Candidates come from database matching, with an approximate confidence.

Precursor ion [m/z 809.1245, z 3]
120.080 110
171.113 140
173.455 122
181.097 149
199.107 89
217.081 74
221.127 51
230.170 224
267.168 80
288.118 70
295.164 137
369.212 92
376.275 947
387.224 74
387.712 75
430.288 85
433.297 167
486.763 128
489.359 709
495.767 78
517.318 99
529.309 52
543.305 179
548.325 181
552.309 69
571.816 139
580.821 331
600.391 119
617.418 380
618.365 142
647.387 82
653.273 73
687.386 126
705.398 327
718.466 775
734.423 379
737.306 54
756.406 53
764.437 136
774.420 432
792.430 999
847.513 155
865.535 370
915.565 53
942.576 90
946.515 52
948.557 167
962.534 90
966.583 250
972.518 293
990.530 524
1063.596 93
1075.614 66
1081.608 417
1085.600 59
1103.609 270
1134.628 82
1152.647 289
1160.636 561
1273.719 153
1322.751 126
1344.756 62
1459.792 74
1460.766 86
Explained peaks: {"b6": 792.430, "y1": 376.275, "y4": 718.466, "y2": 489.359, "b10": 1160.636, "b8": 990.530, "b6-18": 774.420, "y7": 1081.608, "y3": 617.418, "y5": 865.535, "b5": 705.398, "b8-18": 972.518, "y8": 1152.647, "b9": 1103.609, "y6": 966.583, "intact tag": 230.170, "b11": 1273.719, "internal-PT-18": 181.097, "b4": 618.365, "internal-LG": 171.113, "a6": 764.437, "y10": 1322.751, "b5-18": 687.386, "y3-17": 600.391, "imm. F": 120.080, "b3": 517.318, "y7-18": 1063.596, "internal-PTLG": 369.212, "a8": 962.534, "internal-PT": 199.107, "b2": 430.288, "y8-18": 1134.628, "b13": 1459.792, "internal-DT": 217.081, "internal-ADT": 288.118, "a9": 1075.614, "b12": 1344.756, "b9-18": 1085.600, "y16-17^2+": 946.515}
ID: (+229.16)-SLSTSSPTLGLADTFTQLK(+229.16)
Confidence: almost certain, 99%
Modified residues: a TMT 6/10/11-plex tag on the N-terminus and a TMT 6/10/11-plex tag on K19
Elemental formula: C102[13C]8H183N23[15N]2O35
Monoisotopic mass: 2424.3518 Da
Precursor mass error: -0.0 ppm
Intensity explained: 77%

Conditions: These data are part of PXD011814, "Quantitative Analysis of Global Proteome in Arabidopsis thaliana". The sample under study is from Arabidopsis thaliana. The sample: material: seedling. Peptides were generated by digestion with trypsin. Acquired on Q Exactive with HCD.